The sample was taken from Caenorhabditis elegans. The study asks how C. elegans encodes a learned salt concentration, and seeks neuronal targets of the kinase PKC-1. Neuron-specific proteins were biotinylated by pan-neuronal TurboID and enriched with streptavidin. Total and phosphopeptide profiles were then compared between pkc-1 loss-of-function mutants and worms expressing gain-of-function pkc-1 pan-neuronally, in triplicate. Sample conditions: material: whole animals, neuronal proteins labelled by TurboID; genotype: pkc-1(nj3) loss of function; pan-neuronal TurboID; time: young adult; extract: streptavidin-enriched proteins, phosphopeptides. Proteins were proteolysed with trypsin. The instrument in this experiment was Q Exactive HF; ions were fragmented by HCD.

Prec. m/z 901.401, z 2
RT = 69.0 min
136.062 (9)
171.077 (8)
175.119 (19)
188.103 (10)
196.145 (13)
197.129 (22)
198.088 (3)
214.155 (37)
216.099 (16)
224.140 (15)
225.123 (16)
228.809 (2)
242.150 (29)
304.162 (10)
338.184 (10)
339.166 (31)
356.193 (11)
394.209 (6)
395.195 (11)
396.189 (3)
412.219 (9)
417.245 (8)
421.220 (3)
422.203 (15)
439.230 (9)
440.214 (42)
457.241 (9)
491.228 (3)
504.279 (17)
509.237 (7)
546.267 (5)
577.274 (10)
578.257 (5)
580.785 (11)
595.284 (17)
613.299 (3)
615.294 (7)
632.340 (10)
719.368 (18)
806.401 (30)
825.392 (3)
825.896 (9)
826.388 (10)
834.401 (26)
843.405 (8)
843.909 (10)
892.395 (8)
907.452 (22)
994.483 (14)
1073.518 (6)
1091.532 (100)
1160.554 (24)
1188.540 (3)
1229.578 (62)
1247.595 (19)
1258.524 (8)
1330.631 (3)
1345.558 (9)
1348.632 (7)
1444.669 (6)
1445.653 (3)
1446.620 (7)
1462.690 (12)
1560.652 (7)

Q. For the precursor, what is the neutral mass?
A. 1800.787 Da; that is (m/z − 1.00728) times 2.

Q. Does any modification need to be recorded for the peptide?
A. Yes, phosphorylation on S6.

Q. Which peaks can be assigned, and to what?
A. 175.12: y(1), 188.10: NT-CO internal, 198.09: NT-H2O internal, 214.16: a(2), 216.10: NT internal, 224.14: b(2)-H2O, 225.12: b(2)-NH3, 242.15: b(2), 304.16: y(2), 338.18: b(3)-H2O, 339.17: b(3)-NH3, 356.19: b(3), 417.25: y(3), 439.23: b(4)-H2O, 440.21: b(4)-NH3, 457.24: b(4), 504.28: y(4), 546.27: y(10) 2+, 580.79: y(11)-H3PO4 2+, 613.30: b(6)-H3PO4, 632.34: y(5), 719.37: y(6), 806.40: y(7), 892.40: parent-H2O 2+, 907.45: y(8), 994.48: y(9), 1073.52: y(10)-H2O, 1091.53: y(10), 1160.55: y(11)-H3PO4, 1247.60: y(12)-H3PO4, 1258.52: y(11), 1345.56: y(12), 1348.63: y(13)-H3PO4, 1446.62: y(13), 1462.69: y(14)-H3PO4, 1560.65: y(14)

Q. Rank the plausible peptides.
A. {"QLNTSS[+79.9663]PSTSSQSLER": "secure, 99%"}

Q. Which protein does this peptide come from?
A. Lethal giant larvae homologue 2 domain-containing protein (tom-1, A0A0K3ATN9), residues 845 to 860.

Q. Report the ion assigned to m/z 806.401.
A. That's y(7) at m/z 806.401, in other words the last 7 residues (SSQSLER), charge 1+.

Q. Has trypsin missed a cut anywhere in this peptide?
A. None present.

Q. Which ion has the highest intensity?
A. For m/z 1091.532, the assignment is y(10): the last 10 residues (PSTSSQSLER), charge 1+.